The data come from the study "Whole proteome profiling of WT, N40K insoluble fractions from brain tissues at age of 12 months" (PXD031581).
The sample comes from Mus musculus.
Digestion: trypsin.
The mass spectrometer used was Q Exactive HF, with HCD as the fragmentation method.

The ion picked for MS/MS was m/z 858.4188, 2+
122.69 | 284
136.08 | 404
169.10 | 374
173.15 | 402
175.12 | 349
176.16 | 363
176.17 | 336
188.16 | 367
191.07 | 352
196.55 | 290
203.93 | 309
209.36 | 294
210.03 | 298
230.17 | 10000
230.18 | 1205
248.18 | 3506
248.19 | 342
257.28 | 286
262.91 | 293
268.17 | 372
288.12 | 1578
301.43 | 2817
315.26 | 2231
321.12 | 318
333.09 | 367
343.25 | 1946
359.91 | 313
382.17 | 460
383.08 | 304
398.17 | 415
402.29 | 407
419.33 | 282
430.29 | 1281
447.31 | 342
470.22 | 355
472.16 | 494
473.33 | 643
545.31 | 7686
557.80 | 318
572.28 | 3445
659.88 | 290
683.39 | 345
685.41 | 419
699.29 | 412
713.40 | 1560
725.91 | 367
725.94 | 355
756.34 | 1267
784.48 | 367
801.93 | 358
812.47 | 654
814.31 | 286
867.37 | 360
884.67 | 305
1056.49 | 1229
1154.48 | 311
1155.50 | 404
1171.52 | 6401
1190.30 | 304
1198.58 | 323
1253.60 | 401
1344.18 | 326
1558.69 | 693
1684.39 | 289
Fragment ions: y(2) +GD at 191.07 | y(3) +P at 288.12 | y(5) +RQ at 572.28 | y(11) at 1171.52 | b(1) +[TMT6plex]-L at 343.25 | b(2) +S at 430.29 | b(3) +D at 545.31 | b(5) +PA at 713.40 | b(6) +V at 812.47 | y(4)-H2O at 398.17 | y(11)-NH3 at 1154.48 | a(1) at 315.26 | a(2) at 402.29 | a(5) at 685.41 | a(6) at 784.48 | int. PA at 169.10 | int. PAV at 268.17 | int. C[Carbamidomethyl]GD at 333.09 | cleaved tag at 230.17 | y(11)-NH3 13C at 1155.50
Likeliest peptide: [TMT6plex]-LSDPAVC[Carbamidomethyl]GDRQPGD, 0.99
Elemental formula: C67[13C]4H115N20[15N]O26S
Calculated mass: 1714.8147 Da
Precursor mass error: +4.8 ppm
Matched intensity: 63%
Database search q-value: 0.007
Taxon: Mus musculus
Precursor neutral mass: 1714.823 Da
Specificity: one end was not made by the enzyme